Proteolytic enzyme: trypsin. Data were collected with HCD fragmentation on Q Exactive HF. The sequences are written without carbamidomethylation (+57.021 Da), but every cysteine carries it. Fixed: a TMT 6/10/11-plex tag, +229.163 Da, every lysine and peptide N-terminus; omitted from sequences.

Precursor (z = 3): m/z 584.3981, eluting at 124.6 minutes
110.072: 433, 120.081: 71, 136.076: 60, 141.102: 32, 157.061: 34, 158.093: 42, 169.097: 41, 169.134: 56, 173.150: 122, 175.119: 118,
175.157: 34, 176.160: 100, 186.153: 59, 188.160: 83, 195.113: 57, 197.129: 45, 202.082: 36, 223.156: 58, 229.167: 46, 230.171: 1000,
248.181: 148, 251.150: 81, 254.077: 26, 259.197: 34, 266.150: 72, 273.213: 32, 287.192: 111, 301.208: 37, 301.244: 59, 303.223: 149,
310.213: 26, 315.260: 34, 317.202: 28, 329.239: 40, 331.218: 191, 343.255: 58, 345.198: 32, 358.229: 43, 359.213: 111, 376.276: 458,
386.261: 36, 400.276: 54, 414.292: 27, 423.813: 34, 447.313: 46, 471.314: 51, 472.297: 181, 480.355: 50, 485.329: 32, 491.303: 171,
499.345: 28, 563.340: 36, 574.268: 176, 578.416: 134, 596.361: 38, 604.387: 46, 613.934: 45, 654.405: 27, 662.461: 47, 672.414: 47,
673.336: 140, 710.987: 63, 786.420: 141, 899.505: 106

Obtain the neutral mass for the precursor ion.
It comes to 1750.172 Da, via (m/z − 1.00728) × 3.

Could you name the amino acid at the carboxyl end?
The residue is lysine (K).

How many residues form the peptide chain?
10 residues in total.

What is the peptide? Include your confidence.
TPPAPVLLKK
How sure: 99%

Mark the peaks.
{"230.17": "cleaved tag", "266.15": "int PPA", "303.22": "a1", "310.21": "int PVL", "331.22": "b1", "376.28": "y1", "400.28": "a2", "423.81": "y3^2", "480.36": "y4^2", "578.42": "y6^2", "596.36": "b4", "613.93": "y7^2", "662.46": "y8^2", "710.99": "y9^2"}